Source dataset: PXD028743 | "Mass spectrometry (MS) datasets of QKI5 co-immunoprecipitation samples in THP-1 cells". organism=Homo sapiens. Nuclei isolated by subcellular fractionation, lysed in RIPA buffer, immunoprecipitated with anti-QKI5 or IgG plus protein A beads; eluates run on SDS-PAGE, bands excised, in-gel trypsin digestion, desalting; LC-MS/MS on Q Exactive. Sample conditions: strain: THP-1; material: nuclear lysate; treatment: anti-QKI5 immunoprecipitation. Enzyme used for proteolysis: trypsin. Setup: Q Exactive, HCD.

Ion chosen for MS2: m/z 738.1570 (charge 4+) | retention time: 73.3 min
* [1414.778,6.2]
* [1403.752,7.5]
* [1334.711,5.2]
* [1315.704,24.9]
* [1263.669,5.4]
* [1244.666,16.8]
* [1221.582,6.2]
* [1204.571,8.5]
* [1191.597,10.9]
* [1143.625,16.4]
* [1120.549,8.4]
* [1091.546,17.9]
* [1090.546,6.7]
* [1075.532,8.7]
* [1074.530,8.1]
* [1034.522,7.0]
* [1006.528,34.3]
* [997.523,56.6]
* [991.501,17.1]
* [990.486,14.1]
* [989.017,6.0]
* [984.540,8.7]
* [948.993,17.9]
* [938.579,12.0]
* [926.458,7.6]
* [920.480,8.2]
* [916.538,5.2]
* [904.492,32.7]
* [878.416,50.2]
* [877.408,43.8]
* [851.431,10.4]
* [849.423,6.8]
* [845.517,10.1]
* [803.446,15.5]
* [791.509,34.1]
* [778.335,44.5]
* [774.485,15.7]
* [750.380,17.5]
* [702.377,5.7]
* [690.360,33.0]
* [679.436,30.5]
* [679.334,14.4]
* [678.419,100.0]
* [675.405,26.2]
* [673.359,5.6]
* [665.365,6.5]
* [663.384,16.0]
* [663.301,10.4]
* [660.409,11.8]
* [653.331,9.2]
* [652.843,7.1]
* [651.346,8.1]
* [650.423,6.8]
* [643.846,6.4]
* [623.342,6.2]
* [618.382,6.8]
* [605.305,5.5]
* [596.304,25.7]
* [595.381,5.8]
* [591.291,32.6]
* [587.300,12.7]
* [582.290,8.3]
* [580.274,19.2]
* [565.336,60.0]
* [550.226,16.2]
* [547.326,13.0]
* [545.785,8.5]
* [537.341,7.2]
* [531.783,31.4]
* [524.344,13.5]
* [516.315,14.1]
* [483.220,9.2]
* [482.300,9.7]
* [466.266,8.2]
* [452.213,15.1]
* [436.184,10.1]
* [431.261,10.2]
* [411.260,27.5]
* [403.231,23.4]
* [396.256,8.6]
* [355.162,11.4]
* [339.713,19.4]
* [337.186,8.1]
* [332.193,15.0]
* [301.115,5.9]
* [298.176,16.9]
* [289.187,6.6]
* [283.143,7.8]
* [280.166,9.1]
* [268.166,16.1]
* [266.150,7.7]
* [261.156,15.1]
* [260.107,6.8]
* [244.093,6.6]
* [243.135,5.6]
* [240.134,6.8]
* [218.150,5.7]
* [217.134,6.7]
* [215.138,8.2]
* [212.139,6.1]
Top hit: PVAPTVLIFPPAADQVATGTVTIVC[Carbamidomethyl]VANK - high
Mods: carbamidomethylation on C25 | Elemental formula: C134H221N33O39S | Monoisotopic mass: 2948.6045 Da | Precursor mass error: -1.9 ppm | Cleavages seen: 13 of 28 | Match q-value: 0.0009 | Cleavage: one end was not made by the enzyme | Order taken from the database: P1-A3, P4-T5, P10-V21, N28-K29
Annotation:
m/z 261.16: y2
m/z 332.19: y3
m/z 431.26: y4
m/z 591.29: y5
m/z 690.36: y6
m/z 803.45: y7
m/z 904.49: y8
m/z 1006.53: y20++
m/z 268.17: b3
m/z 466.27: b5
m/z 565.34: b6
m/z 678.42: b7
m/z 791.51: b8
m/z 938.58: b9
m/z 1143.63: y11-H2O
m/z 1244.67: y12-H2O
m/z 1315.70: y13-H2O
m/z 1414.78: y14-H2O
m/z 948.99: y19-H2O++
m/z 997.52: y20-H2O++
m/z 547.33: b6-H2O
m/z 660.41: b7-H2O
m/z 537.34: a6
m/z 650.42: a7
m/z 240.13: int PAA
m/z 266.15: int PPA
m/z 280.17: int PTV-H2O
m/z 298.18: int PTV
m/z 337.19: int PPAA
m/z 355.16: int PAAD
m/z 411.26: int PTVL
m/z 452.21: int PPAAD
m/z 483.22: int PAADQ
m/z 524.34: int PTVLI
m/z 580.27: int PPAADQ
m/z 582.29: int PAADQV